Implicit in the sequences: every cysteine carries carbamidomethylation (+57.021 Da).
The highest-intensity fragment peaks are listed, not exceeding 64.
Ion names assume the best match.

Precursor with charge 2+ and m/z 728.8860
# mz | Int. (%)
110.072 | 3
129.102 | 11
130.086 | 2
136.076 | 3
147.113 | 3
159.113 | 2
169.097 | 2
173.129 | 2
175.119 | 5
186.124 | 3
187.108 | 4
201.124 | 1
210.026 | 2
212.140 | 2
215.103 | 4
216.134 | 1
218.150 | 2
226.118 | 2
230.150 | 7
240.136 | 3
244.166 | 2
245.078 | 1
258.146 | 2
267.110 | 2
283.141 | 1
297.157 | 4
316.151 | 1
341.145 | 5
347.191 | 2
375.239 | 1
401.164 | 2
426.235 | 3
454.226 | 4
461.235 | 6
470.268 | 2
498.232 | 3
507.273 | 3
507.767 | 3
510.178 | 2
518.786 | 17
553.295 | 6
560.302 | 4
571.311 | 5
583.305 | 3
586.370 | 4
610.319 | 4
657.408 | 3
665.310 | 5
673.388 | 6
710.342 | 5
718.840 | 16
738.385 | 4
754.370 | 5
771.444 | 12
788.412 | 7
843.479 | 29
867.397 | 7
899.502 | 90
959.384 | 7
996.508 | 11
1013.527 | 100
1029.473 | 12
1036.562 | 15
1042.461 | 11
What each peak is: 1013.527 = y9 | 129.102 = y1-H2O | 996.508 = y9-NH3 | 788.412 = y7 | 461.235 = y4 | 673.388 = y6 | 553.295 = internal PQDIV | 571.311 = y10 2+ | 341.145 = internal PQD | 454.226 = internal PQDI | 560.302 = y5 | 187.108 = a2 | 215.103 = b2 | 426.235 = b4-H2O | 507.273 = y9 2+ | 147.113 = y1 | 258.146 = y2-H2O | 347.191 = y3 | 130.086 = y1-NH3 | 316.151 = b3
Putative peptide: DVTKPQDIVNAEK, 99%
Elemental formula: C62H105N17O23
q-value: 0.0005
Protein match: Imidazole glycerol phosphate synthase hisHF (PPAR00522_LOCUS16268, A0A7S0V8H8)

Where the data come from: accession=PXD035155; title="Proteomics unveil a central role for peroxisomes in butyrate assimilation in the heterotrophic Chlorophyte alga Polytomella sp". This sample is of Polytomella sp. SAG 198.80 origin. The sample: strain: SAG 198.80; material: cells; medium: HBP medium with butyrate (1 gC/L); time: exponential growth phase. The peptides come from proteins digested with trypsin. Which instrument? Q Exactive HF.